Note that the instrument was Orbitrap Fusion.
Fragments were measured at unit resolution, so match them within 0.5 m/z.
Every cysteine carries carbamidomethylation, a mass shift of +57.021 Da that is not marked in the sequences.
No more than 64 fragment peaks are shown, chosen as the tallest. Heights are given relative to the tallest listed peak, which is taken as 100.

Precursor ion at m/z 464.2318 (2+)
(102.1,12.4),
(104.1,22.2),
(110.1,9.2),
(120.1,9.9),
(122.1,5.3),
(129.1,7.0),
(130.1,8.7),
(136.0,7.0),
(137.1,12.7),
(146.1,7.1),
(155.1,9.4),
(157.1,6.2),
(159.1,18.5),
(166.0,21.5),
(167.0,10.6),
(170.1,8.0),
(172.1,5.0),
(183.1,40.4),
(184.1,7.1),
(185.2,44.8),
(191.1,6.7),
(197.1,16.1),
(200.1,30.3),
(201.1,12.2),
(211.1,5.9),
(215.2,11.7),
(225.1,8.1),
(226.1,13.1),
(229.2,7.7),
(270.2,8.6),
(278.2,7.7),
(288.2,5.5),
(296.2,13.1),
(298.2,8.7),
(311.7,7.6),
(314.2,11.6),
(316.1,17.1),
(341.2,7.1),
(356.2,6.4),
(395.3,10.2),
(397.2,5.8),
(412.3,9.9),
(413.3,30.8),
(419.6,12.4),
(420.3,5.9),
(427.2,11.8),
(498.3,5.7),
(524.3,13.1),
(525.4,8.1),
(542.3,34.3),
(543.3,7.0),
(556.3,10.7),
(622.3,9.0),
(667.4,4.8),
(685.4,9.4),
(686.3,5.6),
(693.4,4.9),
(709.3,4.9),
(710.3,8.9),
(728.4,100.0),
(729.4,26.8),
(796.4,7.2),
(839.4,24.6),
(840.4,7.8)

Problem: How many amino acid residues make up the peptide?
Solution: The peptide is 7 residues long.

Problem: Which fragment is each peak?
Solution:
185.2  y1+
314.2  y2+
413.3  y3+
542.3  y4+
728.4  y5+
200.1  b2+
296.2  y2-H2O+
395.3  y3-H2O+
524.3  y4-H2O+
710.3  y5-H2O+
839.4  y6-NH3+
183.1  b2-NH3+
498.3  b4-NH3+
172.1  a2+
159.1  W immonium
543.3  y4+ isotope
729.4  y5+ isotope
840.4  y6-NH3+ isotope

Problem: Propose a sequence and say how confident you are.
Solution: AQWEVER(+10)
Est. probability: 0.99

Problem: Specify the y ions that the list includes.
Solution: y1, y2, y3, y4 and y5.

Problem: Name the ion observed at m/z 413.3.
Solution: What appears at m/z 413.3 is y3+, namely the last 3 residues (VER), charge 1+.

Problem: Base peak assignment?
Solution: It is y5+ at m/z 728.4: the last 5 residues (WEVER), charge 1+.